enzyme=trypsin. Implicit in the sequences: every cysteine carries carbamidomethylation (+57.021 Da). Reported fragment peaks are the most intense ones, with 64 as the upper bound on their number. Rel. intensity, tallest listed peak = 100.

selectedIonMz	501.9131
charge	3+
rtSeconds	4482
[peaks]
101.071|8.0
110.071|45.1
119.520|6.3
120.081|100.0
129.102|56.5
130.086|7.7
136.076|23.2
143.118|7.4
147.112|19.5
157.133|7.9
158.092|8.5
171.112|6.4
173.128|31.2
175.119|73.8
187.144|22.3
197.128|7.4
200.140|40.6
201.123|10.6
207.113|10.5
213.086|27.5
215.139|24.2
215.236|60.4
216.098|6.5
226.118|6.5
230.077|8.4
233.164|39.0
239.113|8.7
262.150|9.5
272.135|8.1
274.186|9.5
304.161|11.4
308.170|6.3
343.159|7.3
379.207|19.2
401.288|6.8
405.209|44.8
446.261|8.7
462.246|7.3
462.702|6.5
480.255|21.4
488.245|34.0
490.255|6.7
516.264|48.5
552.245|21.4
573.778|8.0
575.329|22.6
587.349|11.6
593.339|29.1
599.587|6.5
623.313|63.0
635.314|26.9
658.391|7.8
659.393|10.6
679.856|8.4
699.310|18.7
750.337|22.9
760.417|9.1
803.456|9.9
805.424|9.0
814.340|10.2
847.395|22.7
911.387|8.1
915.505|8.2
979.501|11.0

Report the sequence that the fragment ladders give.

At charge 3+, a precursor m/z of 501.9131 gives a neutral mass of 1502.717 Da.

For the y series, read from the C-terminus and start from water plus a proton (19.018):
y1 175.119: +156.101 = R
y2 304.161: +129.042 = E
y3 405.209: +101.048 = T
y4 552.245: +147.036 = M(+15.99)
y5 699.310: +147.065 = F
y6 814.340: +115.030 = D
y7 911.387: +97.047 = P
Spacing between the final y ion and MH+: 592.34 = a gap, left open

b series | from N-terminus | start H+ (1.007):
b(n) 379.207: +378.200 = a gap, left open
b(n) 480.255: +101.048 = T
b(n) 593.339: +113.084 = L/I
b(n) 805.424: +212.085 = a gap (could be D + P, in either order)

These singly charged ions give only part of the sequence: (378.200 Da)TLPDFM[+15.9949]TER. Leu and Ile weigh the same, so both are written L.

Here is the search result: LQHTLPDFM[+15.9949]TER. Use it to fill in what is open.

378.200 Da is LQH, whose residues add up to 378.202.
The whole peptide comes to 1502.719 Da, against 1502.717 measured.

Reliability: 0.99
What each peak is: 120.081 imm F, 175.119 y1, 110.071 imm H, 405.209 y3, 488.245 y4-CH4SO, 593.339 b5, 635.314 y5-CH4SO, 750.337 y6-CH4SO, 847.395 y7-CH4SO, 575.329 b5-H2O, 480.255 b4, 552.245 y4, 379.207 b3, 699.310 y5, 304.161 y2, 814.340 y6, 805.424 b7, 158.092 y1-NH3, 911.387 y7, 101.071 imm Q, 462.246 b4-H2O